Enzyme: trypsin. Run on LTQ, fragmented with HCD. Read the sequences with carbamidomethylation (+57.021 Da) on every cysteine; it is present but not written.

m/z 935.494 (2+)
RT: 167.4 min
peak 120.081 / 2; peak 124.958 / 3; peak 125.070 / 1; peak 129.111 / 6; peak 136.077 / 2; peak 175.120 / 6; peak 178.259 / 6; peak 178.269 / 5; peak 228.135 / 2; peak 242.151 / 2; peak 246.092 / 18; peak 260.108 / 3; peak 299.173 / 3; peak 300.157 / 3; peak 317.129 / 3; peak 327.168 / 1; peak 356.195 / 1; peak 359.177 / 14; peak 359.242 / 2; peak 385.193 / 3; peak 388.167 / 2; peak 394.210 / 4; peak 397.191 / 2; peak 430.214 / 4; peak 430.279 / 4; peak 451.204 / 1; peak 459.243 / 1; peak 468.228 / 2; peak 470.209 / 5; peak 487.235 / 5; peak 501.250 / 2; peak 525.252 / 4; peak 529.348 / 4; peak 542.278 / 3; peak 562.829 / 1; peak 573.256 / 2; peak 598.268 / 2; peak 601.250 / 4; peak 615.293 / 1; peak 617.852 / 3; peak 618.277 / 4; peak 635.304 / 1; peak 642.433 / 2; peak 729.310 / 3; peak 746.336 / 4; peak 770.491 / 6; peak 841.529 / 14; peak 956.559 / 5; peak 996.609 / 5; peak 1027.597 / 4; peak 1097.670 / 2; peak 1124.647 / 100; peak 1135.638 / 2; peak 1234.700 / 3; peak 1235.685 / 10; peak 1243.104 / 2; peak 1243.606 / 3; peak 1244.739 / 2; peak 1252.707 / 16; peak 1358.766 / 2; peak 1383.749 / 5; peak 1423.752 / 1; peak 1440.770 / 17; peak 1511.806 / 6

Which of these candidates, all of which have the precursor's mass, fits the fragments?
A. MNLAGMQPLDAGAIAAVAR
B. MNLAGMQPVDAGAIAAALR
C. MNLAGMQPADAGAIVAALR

MNLAGMQPADAGAIVAALR, candidate C. Matched fragment ions of the b and y series: 14 for A, 16 for B and 21 for C.

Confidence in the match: 99%
Fragment ions: y1 at 175.120 | y3 at 359.242 | y4 at 430.279 | y5 at 529.348 | y6 at 642.433 | y8 at 770.491 | y9 at 841.529 | y10 at 956.559 | y11 at 1027.597 | y12 at 1124.647 | y12++ at 562.829 | y13 at 1252.707 | y14 at 1383.749 | y15 at 1440.770 | y16 at 1511.806 | b2 at 246.092 | b3 at 359.177 | b4 at 430.214 | b5 at 487.235 | b6 at 618.277 | b7 at 746.336 | y13-H2O at 1234.700 | y13-NH3 at 1235.685 | y13-H2O++ at 617.852 | y15-NH3 at 1423.752 | b5-NH3 at 470.209 | b6-NH3 at 601.250 | b7-NH3 at 729.310 | a5 at 459.243 | internal-NL at 228.135 | internal-LAG at 242.151 | internal-MQ at 260.108 | internal-NLA at 299.173 | internal-GMQ at 317.129 | internal-NLAG at 356.195 | internal-AGMQ at 388.167